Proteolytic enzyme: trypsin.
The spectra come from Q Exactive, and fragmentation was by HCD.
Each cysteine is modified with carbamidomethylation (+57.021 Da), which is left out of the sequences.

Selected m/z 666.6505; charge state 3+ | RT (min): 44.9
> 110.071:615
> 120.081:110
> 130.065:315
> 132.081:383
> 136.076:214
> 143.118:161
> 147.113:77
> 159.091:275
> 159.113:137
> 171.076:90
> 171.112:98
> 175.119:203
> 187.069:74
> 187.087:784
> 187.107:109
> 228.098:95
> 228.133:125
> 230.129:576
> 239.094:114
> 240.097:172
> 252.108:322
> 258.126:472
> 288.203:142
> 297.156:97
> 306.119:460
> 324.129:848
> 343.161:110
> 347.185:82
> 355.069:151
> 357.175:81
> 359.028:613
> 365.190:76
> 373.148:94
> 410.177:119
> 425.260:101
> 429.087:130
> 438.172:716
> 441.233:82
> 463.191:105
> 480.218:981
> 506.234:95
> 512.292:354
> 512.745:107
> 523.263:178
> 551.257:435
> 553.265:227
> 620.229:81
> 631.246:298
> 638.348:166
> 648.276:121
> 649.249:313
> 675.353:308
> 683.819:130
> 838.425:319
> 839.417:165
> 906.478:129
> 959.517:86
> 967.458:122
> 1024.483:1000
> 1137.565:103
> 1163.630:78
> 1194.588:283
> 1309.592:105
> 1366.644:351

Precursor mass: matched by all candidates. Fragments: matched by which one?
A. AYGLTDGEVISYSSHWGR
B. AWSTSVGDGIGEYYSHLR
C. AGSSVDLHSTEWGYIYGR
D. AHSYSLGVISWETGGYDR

Answer: B
Match counts for b and y ions: 1 for A, 14 for B, 1 for C and 1 for D.

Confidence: 99%
Peak annotations: 110.07 [H immonium], 136.08 [Y immonium], 159.09 [W immonium], 175.12 [y1], 228.13 [internal GIG], 230.13 [a2], 258.13 [b2], 288.20 [y2], 343.16 [internal GDGI], 357.18 [internal GIGE], 425.26 [y3], 512.29 [y4], 512.75 [y8^2], 675.35 [y5], 683.82 [y12^2], 838.43 [y6], 967.46 [y7], 1024.48 [y8], 1137.57 [y9], 1194.59 [y10], 1366.64 [y12]